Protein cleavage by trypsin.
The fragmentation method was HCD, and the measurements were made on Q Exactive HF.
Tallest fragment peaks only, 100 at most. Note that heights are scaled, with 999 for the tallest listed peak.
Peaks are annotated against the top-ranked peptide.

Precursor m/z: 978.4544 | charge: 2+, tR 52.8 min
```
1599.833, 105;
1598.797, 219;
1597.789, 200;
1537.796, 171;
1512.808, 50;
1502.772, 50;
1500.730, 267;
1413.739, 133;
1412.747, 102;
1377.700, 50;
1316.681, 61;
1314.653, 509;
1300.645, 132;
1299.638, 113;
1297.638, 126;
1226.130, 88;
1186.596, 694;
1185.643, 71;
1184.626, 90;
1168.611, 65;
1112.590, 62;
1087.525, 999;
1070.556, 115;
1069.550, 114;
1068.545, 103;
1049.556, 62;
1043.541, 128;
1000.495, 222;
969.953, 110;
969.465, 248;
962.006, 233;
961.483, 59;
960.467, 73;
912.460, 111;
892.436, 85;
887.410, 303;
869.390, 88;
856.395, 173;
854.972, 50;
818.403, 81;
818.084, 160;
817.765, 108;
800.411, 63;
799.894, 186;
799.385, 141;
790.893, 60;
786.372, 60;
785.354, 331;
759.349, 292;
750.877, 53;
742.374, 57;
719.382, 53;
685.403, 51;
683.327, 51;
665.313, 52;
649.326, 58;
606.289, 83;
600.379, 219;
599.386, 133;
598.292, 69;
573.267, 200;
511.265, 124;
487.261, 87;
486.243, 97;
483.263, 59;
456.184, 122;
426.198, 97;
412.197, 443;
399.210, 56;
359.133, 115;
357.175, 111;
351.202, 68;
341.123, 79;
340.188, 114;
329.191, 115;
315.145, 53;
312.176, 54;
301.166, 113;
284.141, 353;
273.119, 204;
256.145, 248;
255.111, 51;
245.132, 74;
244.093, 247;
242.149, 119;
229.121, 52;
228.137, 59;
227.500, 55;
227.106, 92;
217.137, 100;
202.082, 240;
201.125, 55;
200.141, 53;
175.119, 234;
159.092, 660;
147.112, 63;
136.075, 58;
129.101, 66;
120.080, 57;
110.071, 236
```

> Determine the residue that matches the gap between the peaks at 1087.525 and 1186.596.
It works out to 99.071, which fits valine (V) (residue mass 99.068).

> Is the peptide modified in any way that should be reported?
Negative.

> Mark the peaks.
{"y9": 1087.525, "y10": 1186.596, "imm. W": 159.092, "y11": 1314.653, "PWQ internal": 412.197, "WP internal": 284.141, "y7": 887.410, "y6": 759.349, "y12": 1500.730, "WP-28 internal": 256.145, "precursor-18^2": 969.465, "imm. H": 110.071, "y1": 175.119, "y8": 1000.495, "y13 13C": 1598.797, "y5": 573.267, "y13": 1597.789, "y13^2 13C": 799.894, "y13^2": 799.385, "y11-17": 1297.638, "PWQV internal": 511.265, "b4": 456.184, "LQ internal": 242.149, "b3": 359.133, "precursor-17^2": 969.953, "y4": 486.243, "b7": 869.390, "y14^2": 892.436, "b3-18": 341.123, "y13-17^2": 790.893, "y11-17^2": 649.326, "y3": 399.210, "y2": 312.176, "y12^2": 750.877, "WQ internal": 315.145}

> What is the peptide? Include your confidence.
GDWPWQVSLQWSSSHR, very strong

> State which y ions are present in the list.
y1, y2, y3, y4, y5, y6, y7, y8, y9, y10, y11, y12, y13 and y14.

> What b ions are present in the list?
b3, b4 and b7.

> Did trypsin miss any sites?
There are none.

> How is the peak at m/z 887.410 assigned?
m/z 887.410 is identified as y7, representing the last 7 residues (QWSSSHR), charge 1+.